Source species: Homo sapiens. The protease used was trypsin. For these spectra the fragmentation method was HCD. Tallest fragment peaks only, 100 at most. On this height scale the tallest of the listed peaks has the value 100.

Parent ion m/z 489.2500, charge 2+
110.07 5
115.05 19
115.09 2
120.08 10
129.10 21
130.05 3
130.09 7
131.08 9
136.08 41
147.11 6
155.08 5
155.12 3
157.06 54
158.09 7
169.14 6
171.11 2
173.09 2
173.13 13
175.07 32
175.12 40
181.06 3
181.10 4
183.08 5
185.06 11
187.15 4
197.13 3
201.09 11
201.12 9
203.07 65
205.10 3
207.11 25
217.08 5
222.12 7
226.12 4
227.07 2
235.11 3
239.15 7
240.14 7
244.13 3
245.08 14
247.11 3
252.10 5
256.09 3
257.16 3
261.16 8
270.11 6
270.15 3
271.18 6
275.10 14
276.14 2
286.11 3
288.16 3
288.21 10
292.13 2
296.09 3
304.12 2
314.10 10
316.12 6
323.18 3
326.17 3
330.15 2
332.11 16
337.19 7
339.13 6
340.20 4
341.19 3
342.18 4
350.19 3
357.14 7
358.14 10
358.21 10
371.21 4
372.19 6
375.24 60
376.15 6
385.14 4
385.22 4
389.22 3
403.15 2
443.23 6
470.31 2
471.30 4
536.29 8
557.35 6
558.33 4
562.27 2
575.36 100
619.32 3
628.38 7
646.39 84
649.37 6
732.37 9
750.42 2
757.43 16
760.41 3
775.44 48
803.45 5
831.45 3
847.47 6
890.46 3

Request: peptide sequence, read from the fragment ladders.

Converting the precursor at m/z 489.2500 (2+) to neutral mass gives 976.485 Da.

y fragments, read from the C-terminus, starting with one water and one proton (19.018):
y1 175.12: +156.10 = R
y2 288.21: +113.09 = L/I
y3 375.24: +87.03 = S
y5 575.36: +200.12 = a gap, perhaps L/I + S, or T + V
y6 646.39: +71.03 = A
y7 775.44: +129.05 = a gap consistent with E
y8 890.46: +115.02 = D
Delta (MH+ - last y): 87.03 = S

Stepping through the b ions from the N-terminus, beginning from a proton (1.007):
b2 203.07: +202.06 = a gap, perhaps A + M, or D + S
b3 332.11: +129.04 = a gap consistent with E
b4 403.15: +71.04 = A

Reading, N- to C-terminus: SD[gap 129.04]A[gap 200.12]SLR (unresolved stretches are given as masses). L stands for leucine or isoleucine, which have the same mass.

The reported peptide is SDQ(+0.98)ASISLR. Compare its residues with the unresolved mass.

Gap 129.04 -> Q(+0.98) (129.043)
Gap 200.12 -> SI (200.116)
Whole peptide: calculated 976.483 Da, measured 976.485.

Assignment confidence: 99%
Peak assignments: 175.12: y1; 288.21: y2; 375.24: y3; 575.36: y5; 646.39: y6; 775.44: y7; 890.46: y8; 203.07: b2; 332.11: b3; 403.15: b4; 158.09: y1-NH3; 271.18: y2-NH3; 358.21: y3-NH3; 470.31: y4-H2O; 471.30: y4-NH3; 557.35: y5-H2O; 558.33: y5-NH3; 628.38: y6-H2O; 757.43: y7-H2O; 185.06: b2-H2O; 314.10: b3-H2O; 385.14: b4-H2O; 175.07: a2; 304.12: a3; 173.09: int. Q(+0.98)A-CO; 173.13: int. SI-CO; 201.09: int. Q(+0.98)A; 201.12: int. SI; 217.08: int. DQ(+0.98)-CO; 245.08: int. DQ(+0.98); 270.15: int. SIS-H2O; 288.16: int. SIS; 316.12: int. DQ(+0.98)A